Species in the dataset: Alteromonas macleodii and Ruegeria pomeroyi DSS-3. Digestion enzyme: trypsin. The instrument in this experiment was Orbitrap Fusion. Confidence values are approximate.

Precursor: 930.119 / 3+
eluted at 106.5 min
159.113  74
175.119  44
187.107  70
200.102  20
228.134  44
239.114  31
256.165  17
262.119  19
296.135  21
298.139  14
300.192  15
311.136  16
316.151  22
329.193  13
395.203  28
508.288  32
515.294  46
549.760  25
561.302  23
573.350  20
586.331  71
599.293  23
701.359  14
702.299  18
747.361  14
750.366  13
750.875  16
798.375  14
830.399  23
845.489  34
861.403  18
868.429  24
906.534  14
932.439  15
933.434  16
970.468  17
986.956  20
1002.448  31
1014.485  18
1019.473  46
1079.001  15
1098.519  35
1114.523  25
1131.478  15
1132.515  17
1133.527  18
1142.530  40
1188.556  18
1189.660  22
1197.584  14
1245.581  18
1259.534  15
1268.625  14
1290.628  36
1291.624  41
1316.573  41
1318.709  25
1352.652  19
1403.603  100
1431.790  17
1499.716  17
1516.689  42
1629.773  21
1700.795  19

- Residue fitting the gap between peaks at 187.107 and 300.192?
  A residue mass of 113.084, that of leucine or isoleucine (L/I), matches the observed gap of 113.085.

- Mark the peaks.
  175.119 = y1; 515.294 = y4; 586.331 = y5; 701.359 = y6; 830.399 = y7; 1002.448 = y9; 1131.478 = y10; 1316.573 = y13; 1403.603 = y14; 702.299 = y14^2; 1516.689 = y15; 1629.773 = y16; 1700.795 = y17; 1014.485 = y20^2; 1079.001 = y21^2; 1114.523 = y22^2; 187.107 = b2; 300.192 = b3; 561.302 = b5; 159.113 = a2; 200.102 = AQ internal; 228.134 = LN internal; 262.119 = NF internal

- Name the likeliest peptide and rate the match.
  SVLNFAEAQQALISGGAEGDEDAPKDR
Reliability: 0.99
Other contenders: none
Likely co-fragmented peptide: AASRPVNDSAEVAQVGTISANGESEIGR [z=3] - 747.361 = y7; 861.403 = y8; 932.439 = y9; 1019.473 = y10; 1098.519 = b11; 1197.584 = b12; 1268.625 = b13; 1290.628 = y13